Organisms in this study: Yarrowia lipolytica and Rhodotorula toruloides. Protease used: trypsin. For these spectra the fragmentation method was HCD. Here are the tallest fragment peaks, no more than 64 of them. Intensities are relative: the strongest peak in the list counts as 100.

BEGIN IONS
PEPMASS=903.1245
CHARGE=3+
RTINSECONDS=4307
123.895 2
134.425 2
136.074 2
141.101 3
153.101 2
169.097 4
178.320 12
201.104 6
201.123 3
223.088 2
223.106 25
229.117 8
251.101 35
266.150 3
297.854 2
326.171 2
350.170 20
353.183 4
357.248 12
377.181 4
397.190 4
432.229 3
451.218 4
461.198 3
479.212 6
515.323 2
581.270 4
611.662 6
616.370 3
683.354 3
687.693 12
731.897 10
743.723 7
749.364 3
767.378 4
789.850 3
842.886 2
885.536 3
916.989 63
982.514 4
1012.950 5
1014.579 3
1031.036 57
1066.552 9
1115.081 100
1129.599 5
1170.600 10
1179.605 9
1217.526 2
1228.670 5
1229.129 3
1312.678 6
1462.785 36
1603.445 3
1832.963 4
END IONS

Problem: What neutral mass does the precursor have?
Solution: (m/z − 1.00728) × 3 = 2706.352 Da.

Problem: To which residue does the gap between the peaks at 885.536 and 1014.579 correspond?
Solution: A gap of 129.043 fits glutamate (E), residue mass 129.043.

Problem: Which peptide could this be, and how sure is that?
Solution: SYVEPAPMPSSVPHVDELGVTSAPLK (almost certain, 99%)

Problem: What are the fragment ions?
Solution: Imm-Y = 136.074; internal-PA-CO = 141.101; internal-PA = 169.097; internal-VT = 201.123; a2 = 223.106; internal-VE = 229.117; b2 = 251.101; internal-PAP = 266.150; internal-VEP = 326.171; b3 = 350.170; y3 = 357.248; internal-PAPM = 397.190; a4 = 451.218; b4-H2O = 461.198; b4 = 479.212; y5 = 515.323; internal-PAPMPS = 581.270; y6 = 616.370; y14^2 = 731.897; y9 = 885.536; y18^2 = 916.989; y19^2 = 982.514; y10 = 1014.579; y20^2 = 1031.036; y21^2 = 1066.552; y22^2 = 1115.081; y11 = 1129.599; y23-H2O^2 = 1170.600; y23^2 = 1179.605; y12 = 1228.670; y24^2 = 1229.129; y14 = 1462.785; y18 = 1832.963

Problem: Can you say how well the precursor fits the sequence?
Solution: The calculated m/z is 903.1264, so the error is -2.1 ppm.

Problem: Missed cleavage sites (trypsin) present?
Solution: No missed cleavages.

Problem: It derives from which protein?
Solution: NADH-ubiquinone oxidoreductase (AAT19DRAFT_15947, A0A061AH69, Rhodotorula toruloides), residues 13 to 38.